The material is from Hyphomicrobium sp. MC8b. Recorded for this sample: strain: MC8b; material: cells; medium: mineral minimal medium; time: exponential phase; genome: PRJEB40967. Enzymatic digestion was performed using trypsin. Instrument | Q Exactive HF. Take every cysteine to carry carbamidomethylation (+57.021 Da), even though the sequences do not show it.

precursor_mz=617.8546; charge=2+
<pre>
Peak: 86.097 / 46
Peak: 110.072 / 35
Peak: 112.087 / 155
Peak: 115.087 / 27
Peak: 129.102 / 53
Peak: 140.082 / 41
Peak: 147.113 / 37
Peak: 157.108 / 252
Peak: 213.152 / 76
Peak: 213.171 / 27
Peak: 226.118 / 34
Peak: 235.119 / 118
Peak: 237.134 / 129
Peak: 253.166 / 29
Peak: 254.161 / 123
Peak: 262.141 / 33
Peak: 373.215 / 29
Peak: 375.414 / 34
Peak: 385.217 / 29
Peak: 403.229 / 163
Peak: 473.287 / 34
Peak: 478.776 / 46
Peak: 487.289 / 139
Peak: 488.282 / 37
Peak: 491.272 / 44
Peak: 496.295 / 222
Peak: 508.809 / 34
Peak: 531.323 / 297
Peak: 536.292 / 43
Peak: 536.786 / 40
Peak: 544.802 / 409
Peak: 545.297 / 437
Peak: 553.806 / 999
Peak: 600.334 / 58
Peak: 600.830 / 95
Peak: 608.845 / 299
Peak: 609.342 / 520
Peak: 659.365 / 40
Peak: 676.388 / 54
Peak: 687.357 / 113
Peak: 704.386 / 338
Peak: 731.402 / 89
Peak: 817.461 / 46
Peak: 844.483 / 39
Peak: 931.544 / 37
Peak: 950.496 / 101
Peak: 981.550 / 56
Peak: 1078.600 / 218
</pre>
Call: RPHIAELRDK
Reliability: 0.99
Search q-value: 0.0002 | Precursor neutral mass: 1233.695 Da
Explained peaks:
| m/z | ion |
|---|---|
| 86.097 | immonium L/I |
| 110.072 | immonium H |
| 112.087 | immonium R-NH3 |
| 129.102 | y1-H2O |
| 147.113 | y1 |
| 235.119 | int(PH) |
| 237.134 | b2-NH3 |
| 254.161 | b2 |
| 262.141 | y2 |
| 373.215 | b3-H2O |
| 385.217 | int(LRD) |
| 478.776 | b8-NH3^2 |
| 487.289 | b8^2 |
| 491.272 | y8^2 |
| 531.323 | y4 |
| 536.292 | b9-NH3^2 |
| 544.802 | b9^2 |
| 608.845 | prec-H2O^2 |
| 609.342 | prec-NH3^2 |
| 676.388 | a6 |
| 687.357 | b6-NH3 |
| 704.386 | b6 |
| 731.402 | y6 |
| 817.461 | b7 |
| 844.483 | y7 |
| 981.550 | y8 |
| 1078.600 | y9 |